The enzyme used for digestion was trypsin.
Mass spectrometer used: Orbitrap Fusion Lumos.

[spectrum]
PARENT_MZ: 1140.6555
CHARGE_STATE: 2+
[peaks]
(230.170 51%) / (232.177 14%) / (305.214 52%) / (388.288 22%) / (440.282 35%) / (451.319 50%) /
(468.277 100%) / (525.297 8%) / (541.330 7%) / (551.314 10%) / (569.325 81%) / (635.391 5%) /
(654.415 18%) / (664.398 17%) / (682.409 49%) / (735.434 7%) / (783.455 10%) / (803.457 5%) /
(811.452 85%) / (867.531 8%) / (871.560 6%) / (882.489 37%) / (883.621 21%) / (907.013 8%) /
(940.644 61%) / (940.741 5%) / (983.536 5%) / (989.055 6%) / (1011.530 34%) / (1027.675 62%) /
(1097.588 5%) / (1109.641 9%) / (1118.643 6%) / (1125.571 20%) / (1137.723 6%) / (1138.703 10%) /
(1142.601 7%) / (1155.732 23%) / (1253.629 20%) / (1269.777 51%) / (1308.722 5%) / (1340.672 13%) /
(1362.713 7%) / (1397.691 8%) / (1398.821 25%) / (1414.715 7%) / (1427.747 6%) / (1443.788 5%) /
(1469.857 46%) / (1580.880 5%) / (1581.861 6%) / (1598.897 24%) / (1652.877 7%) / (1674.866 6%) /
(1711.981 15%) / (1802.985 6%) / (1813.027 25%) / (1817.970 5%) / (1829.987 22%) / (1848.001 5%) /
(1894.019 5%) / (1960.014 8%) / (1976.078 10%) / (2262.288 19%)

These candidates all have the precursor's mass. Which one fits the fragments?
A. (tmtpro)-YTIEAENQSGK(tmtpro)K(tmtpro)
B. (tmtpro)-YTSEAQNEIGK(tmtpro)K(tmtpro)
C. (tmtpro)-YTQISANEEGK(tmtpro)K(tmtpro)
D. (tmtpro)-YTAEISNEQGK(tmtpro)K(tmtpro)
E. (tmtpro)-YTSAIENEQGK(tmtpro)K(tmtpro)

Result: A, (tmtpro)-YTIEAENQSGK(tmtpro)K(tmtpro).

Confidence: 0.99
Identified fragments:
305.21: intact tag
440.28: a1
451.32: y1
468.28: b1
541.33: a2
551.31: b2-H2O
569.33: b2
635.39: y6++
654.42: a3
664.40: b3-H2O
682.41: b3
735.43: y8++
783.46: a4
811.45: b4
882.49: b5
883.62: y2
907.01: y11++
940.64: y3
983.54: a6
1011.53: b6
1027.68: y4
1125.57: b7
1137.72: y5-H2O
1138.70: y5-NH3
1155.73: y5
1253.63: b8
1269.78: y6
1340.67: b9
1397.69: b10
1398.82: y7
1469.86: y8
1580.88: y9-H2O
1581.86: y9-NH3
1598.90: y9
1711.98: y10
1813.03: y11
1829.99: b11